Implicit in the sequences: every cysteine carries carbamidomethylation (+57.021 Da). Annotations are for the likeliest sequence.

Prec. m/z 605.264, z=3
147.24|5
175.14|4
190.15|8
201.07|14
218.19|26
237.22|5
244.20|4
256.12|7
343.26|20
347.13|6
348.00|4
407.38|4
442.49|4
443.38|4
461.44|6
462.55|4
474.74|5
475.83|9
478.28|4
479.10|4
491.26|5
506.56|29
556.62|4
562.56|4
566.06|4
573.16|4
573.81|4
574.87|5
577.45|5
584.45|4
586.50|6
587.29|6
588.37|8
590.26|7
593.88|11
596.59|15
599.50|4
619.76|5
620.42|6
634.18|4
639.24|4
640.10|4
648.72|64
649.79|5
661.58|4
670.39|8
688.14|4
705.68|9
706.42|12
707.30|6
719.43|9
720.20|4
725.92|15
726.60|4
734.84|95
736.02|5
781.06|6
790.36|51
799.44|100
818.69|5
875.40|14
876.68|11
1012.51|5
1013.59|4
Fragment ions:
147.24,y1
590.26,y5
719.43,y6
875.40,y8
1012.51,y9
506.56,y9 2+
648.72,y12 2+
734.84,y14 2+
218.19,b2
347.13,b3
190.15,a2
705.68,b14 2+ or y13 2+
1013.59,y9 13C
Possible peptides: {"GCEGDGPEHGVEEGTRK": "near certain"}
PTMs: only the fixed ones; Chemical formula: C71H112N24O30S; Calculated monoisotopic mass: 1812.7697 Da; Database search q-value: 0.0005; From protein: Protein Shroom3 (SHROOM3, Q8TF72); Precursor neutral mass: 1812.770 Da; Residues the ladder does not order: G1-C2, G4-D5, G6-E8, G10-V11, E13-R16

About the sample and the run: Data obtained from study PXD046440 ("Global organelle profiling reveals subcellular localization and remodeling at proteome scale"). Organisms in this study: Homo sapiens and Human coronavirus OC43. Native immunoprecipitation of endogenously tagged proteins from HEK293 cells, on-bead tryptic digestion; reverse-phase nanoLC (EasyNano 1200) coupled to Orbitrap Fusion Lumos. The peptides result from digestion with trypsin. MS instrument: Orbitrap Fusion Lumos | fragmentation: HCD. Expect fragment mass errors of up to 0.5 m/z.